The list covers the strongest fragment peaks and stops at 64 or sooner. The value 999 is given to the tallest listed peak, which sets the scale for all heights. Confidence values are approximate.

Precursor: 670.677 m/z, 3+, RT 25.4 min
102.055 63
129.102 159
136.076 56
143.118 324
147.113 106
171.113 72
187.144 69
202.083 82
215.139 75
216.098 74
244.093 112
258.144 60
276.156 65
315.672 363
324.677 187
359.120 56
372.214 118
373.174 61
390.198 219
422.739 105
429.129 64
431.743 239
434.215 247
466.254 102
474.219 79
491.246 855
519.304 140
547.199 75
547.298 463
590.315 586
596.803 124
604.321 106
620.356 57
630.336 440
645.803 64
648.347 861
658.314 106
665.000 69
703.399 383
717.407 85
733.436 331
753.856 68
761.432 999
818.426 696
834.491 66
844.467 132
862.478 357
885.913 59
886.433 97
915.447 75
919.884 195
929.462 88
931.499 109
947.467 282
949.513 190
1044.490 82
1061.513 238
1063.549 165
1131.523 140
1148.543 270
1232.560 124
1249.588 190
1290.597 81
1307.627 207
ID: RYNITITSNEDLVTNEK (confidence 0.99)
Modified residues: none; Monoisotopic mass: 2009.0065 Da; Bond coverage: 14 of 16; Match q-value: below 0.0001; Protein match: Long-chain-fatty-acid--CoA ligase (Celly_2547, F0RIM0); Species: Cellulophaga lytica
Explained peaks:
761.432: b6
648.347: b5
491.246: y4
818.426: y7
590.315: y5
547.298: b4
630.336: b5-H2O
703.399: y6
315.672: b5-H2O 2+
862.478: b7
733.436: a6
947.467: y8
1148.543: y10
434.215: b3
431.743: b7 2+
1061.513: y9
390.198: y3
1307.627: b11
949.513: b8
1249.588: y11
324.677: b5 2+
1063.549: b9
129.102: y1-H2O
519.304: a4
1131.523: y10-NH3
844.467: b7-H2O
1232.560: y11-NH3
596.803: b10 2+
372.214: b6-H2O 2+
244.093: internal-NE
931.499: b8-H2O
147.113: y1
422.739: b7-H2O 2+
466.254: b8-H2O 2+
929.462: y8-H2O
202.083: internal-SN
1044.490: y9-NH3
1290.597: b11-NH3
474.219: y4-NH3
215.139: internal-IT
216.098: internal-TN
665.000: parent-NH3 3+
187.144: internal-IT-CO
276.156: y2
645.803: b11-NH3 2+
102.055: imm(E)
373.174: y3-NH3
258.144: y2-H2O
620.356: a5
136.076: imm(Y)
359.120: internal-NED

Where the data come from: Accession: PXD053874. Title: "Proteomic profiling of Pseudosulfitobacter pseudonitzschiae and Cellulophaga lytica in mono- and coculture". Organisms in this study: Cellulophaga lytica and Pseudosulfitobacter pseudonitzschiae. Sample conditions: material: cells from agar colonies; medium: RMAR agar (1.2% agar). Enzyme: trypsin. Instrument: Orbitrap Exploris 480; fragmentation: HCD.